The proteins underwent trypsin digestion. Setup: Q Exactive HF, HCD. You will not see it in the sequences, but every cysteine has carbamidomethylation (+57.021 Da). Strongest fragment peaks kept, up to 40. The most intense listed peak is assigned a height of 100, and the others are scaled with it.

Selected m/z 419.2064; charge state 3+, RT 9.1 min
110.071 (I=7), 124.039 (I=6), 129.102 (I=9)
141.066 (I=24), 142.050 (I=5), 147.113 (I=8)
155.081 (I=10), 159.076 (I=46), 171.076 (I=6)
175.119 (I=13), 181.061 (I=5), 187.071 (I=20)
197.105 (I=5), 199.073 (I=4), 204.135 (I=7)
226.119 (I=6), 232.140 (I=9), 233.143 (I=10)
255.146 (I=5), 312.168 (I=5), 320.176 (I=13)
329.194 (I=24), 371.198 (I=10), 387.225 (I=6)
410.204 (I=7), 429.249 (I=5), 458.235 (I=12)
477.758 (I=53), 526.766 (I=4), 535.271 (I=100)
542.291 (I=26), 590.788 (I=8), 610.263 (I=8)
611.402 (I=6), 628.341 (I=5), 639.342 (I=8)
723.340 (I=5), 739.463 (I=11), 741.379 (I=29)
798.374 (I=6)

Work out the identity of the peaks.
- y1+ +R, 175.119
- y3+ +GP, 329.194
- y4+ +E, 458.235
- y6+ +GL, 628.341
- y7++ +P(ox), 371.198
- y9++ +GR, 477.758
- y10++ +D, 535.271
- b2+ +GE, 187.071
- b8+, 798.374
- y2-NH3+, 255.146
- y3-NH3+, 312.168
- y11-H2O++, 590.788
- b6-H2O+, 610.263
- a2+, 159.076
- int(GP), 155.081
- int(P(ox)G), 171.076

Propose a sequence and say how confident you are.
GEDGRP(ox)GLEGPR (prob. 90%)

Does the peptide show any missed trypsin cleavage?
The peptide contains none.

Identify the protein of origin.
Collagen alpha-1(VII) chain (COL7A1, A0AAA9TK71), residues 2468 to 2479.

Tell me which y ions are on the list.
y1, y3, y4, y6, y7, y9 and y10.